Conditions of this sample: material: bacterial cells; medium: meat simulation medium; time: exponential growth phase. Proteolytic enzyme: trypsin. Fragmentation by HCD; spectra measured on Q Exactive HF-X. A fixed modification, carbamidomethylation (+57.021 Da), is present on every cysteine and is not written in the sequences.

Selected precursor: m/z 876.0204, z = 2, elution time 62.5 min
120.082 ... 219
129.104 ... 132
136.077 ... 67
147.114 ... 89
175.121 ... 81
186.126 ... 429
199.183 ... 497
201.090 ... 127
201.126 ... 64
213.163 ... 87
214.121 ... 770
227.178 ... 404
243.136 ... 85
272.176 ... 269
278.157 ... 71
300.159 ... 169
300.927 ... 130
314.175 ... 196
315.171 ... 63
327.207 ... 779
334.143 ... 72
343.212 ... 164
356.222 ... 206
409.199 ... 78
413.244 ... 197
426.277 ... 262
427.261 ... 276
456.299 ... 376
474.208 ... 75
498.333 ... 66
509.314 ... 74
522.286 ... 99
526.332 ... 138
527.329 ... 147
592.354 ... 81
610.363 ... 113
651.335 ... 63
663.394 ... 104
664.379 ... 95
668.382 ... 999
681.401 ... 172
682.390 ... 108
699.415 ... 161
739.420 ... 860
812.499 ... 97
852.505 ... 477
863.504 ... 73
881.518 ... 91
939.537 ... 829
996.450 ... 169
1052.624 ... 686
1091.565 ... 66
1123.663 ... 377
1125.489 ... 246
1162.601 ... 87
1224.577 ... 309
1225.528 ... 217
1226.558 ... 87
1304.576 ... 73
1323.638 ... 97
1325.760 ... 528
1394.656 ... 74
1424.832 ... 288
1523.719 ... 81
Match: NVIVTTALSLAPDLAPR (confident)
Modified residues: none
Precursor error: +15.6 ppm
Matched intensity: 64%
Bond coverage: 14 of 16
Source protein: Homoserine kinase (thrB, A0AAW9K879)
Location: 55-71
Taxon: Carnobacterium maltaromaticum
Neutral mass: 1750.026 Da
Fragment ions:
668.382 → y6
739.420 → y7
939.537 → y9
327.207 → b3
214.121 → b2
1052.624 → y10
1325.760 → y13
852.505 → y8
186.126 → a2
1123.663 → y11
456.299 → y4
1424.832 → y14
272.176 → y2
426.277 → b4
681.401 → b7-H2O
300.159 → internal DLA
343.212 → y3
699.415 → b7
527.329 → b5
610.363 → b6-H2O
682.390 → b7-NH3
812.499 → b8
881.518 → b9-H2O
213.163 → internal VI
175.121 → y1
509.314 → b5-H2O
201.126 → internal VT
Another precursor seems to contribute: LIEAVVETDEELMMK (2+), giving y1 147.114, b2 227.178, y2 278.157, b3 356.222, y3 409.199, b4 427.261, y4 522.286, b5 526.332, y8 996.450, y9 1125.489, y11 1323.638, y13 1523.719